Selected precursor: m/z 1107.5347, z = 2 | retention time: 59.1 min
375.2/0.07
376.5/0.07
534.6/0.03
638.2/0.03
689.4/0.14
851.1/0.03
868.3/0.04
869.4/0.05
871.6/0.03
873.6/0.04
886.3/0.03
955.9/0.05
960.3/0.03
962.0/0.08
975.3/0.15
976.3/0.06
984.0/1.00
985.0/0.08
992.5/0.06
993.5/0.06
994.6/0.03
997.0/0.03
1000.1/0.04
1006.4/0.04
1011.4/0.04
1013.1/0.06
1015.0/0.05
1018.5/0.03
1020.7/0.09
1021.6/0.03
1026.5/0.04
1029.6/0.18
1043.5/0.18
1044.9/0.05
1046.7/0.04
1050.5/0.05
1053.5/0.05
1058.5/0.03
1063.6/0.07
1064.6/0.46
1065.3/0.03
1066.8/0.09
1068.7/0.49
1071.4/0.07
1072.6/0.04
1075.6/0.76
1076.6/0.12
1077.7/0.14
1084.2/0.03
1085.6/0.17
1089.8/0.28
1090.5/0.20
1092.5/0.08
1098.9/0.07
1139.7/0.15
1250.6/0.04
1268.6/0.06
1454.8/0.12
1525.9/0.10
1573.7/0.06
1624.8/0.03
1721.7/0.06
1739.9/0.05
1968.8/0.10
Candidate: (ac)-M(ox)NASQVAGEEAPQSGHSVK(tmt)
Confidence: 99%
PTMs: acetylation on the N-terminus, oxidation on M1 and a TMT 6/10/11-plex tag on K19 | Explained intensity: 31% | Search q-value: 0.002 | Protein: Rho-related GTP-binding protein RhoD (Rhod, P97348) | Species: Mus musculus
Assignments: 375.2 = b3, 376.5 = y1, 689.4 = b6, 1013.1 = y18^2, 1058.5 = b10-NH3, 1068.7 = y8, 1075.6 = b10, 1076.6 = b10 M+1, 1139.7 = y9, 1454.8 = y12, 1525.9 = y13, 1721.7 = b17-H2O, 1739.9 = b17

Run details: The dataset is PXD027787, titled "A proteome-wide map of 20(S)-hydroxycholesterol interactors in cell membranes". The sample originates from Mus musculus. Recorded for this sample: strain: NIH3T3; material: cell lysate; extract: biotinylated 20(S)-hydroxycholesterol probe pulldown; method: TMT6plex labelling, real-time search. The enzyme used for digestion was trypsin. Spectra were acquired by CID fragmentation. Fragment m/z values are accurate only to about 0.5.